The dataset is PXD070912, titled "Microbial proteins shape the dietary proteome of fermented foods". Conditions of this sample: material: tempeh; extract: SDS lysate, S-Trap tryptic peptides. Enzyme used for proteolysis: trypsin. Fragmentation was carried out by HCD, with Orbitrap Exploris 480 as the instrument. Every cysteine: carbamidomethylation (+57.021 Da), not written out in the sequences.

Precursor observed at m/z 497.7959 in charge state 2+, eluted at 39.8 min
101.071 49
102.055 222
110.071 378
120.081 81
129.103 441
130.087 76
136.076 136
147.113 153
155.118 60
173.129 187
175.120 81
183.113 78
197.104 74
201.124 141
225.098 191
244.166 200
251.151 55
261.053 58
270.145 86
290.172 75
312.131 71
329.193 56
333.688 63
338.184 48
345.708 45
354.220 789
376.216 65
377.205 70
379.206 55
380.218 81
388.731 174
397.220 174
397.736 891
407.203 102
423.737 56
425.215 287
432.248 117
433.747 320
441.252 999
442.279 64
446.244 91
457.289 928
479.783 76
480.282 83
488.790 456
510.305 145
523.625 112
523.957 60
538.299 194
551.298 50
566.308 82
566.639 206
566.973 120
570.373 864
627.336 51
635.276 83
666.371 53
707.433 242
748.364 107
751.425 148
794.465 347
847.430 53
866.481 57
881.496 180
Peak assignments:
mz,ion
147.113,y1 +K
244.166,y2 +P
457.289,y4 +GR
570.373,y5 +L
707.433,y6 +H
354.220,y6^2
794.465,y7 +S
397.736,y7^2
881.496,y8 +S
441.252,y8^2
201.124,b2 +LS
425.215,b4 +SH
538.299,b5 +L
751.425,b7 +GR
376.216,b7^2
129.103,y1-18
130.087,y1-17
345.708,y6-17^2
388.731,y7-18^2
432.248,y8-18^2
183.113,b2-18
270.145,b3-18
407.203,b4-18
173.129,a2
397.220,a4
510.305,a5
488.790,precursor-18^2
197.104,internal SH-28
225.098,internal SH
251.151,internal HL
312.131,internal SSH
338.184,internal SHL
110.071,H immonium
Leading candidate: LSSHLGRPK (99%)
Formula: C43H75N15O12; Calculated mass: 993.5720 Da; Mass error: +5.3 ppm; Intensity explained: 77%; Precursor neutral mass: 993.577 Da; Order not fixed by the main ion series: G6-R7